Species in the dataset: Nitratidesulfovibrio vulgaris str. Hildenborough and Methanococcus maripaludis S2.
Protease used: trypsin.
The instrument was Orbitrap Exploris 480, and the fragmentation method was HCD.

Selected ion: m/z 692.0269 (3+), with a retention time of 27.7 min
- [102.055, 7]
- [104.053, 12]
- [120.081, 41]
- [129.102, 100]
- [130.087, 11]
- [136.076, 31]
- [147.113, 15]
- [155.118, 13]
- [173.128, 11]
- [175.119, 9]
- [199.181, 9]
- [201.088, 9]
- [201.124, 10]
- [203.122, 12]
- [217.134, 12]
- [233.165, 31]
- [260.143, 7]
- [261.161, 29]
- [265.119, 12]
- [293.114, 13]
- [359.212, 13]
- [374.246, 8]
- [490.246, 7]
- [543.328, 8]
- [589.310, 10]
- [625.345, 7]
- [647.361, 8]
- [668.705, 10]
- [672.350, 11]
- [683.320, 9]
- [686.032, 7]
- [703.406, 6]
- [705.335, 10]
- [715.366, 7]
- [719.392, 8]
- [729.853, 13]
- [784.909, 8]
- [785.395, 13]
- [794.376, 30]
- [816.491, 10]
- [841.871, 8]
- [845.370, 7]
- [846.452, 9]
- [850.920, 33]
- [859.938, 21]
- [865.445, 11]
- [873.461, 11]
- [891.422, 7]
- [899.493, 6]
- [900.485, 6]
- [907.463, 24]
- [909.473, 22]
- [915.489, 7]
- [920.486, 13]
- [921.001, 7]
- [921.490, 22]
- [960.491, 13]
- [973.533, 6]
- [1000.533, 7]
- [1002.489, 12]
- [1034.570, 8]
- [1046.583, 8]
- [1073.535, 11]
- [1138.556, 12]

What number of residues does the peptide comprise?
Residues: 19.

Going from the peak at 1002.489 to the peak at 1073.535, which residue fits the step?
The residue matching the gap of 71.046 is alanine (A), residue mass 71.037.

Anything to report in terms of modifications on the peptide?
No, there is none to report.

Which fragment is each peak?
m/z 147.113: y1
m/z 865.445: y8
m/z 1002.489: y9
m/z 1073.535: y10
m/z 672.350: y13++
m/z 729.853: y14++
m/z 794.376: y15++
m/z 850.920: y16++
m/z 907.463: y17++
m/z 261.161: b2
m/z 374.246: b3
m/z 873.461: b8
m/z 129.102: y1-H2O
m/z 130.087: y1-NH3
m/z 891.422: b17-H2O++
m/z 233.165: a2
m/z 686.032: parent-H2O+++
m/z 102.055: imm. E
m/z 120.081: imm. F

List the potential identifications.
1) LFLIEDAAQAHGAEFEGKK - very strong, 99%

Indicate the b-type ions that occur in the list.
b2, b3 and b8.